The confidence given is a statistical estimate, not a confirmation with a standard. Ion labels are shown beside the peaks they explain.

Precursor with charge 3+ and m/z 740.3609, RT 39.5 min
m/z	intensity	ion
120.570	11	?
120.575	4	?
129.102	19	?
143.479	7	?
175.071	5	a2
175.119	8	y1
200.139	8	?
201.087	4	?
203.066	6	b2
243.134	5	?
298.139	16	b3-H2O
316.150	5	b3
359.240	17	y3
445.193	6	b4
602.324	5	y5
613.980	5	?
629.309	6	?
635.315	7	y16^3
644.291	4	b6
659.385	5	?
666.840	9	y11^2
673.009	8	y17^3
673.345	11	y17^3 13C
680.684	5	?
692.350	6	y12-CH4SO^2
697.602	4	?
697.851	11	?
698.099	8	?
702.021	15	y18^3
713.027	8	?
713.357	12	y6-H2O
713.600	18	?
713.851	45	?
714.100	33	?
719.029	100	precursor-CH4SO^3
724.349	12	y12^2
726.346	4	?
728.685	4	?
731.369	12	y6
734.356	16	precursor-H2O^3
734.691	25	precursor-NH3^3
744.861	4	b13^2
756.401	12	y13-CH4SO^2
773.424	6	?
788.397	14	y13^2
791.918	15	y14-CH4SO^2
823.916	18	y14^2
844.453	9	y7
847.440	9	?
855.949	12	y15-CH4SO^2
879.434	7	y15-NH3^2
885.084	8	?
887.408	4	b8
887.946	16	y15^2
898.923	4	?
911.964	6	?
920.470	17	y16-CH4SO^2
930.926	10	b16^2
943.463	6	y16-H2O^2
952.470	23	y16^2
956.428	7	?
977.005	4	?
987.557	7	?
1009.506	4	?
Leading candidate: DSIEQAKDRM[+15.9949]GQLEQDIAR - confident
Modifications: oxidation on M10; Formula: C89H151N29O35S; Theoretical neutral mass: 2218.0648 Da; Precursor error: -1.8 ppm; Share of listed intensity explained: 63%; Backbone bonds with an ion: 13 of 18; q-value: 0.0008; Neutral mass: 2218.061 Da; Order taken from the database: R9-Q12, Q15-D16, I17-A18

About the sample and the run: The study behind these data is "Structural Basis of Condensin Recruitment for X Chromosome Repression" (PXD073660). The origin of the sample is Caenorhabditis elegans. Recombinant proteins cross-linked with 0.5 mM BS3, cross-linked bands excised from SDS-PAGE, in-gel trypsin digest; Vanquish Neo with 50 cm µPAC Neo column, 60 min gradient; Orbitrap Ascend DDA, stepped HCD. Sample details: treatment: BS3 cross-linking; dose: 0.5 mM BS3; extract: in-gel trypsin digest of cross-linked bands. The digesting enzyme was trypsin. Recorded on Orbitrap Ascend.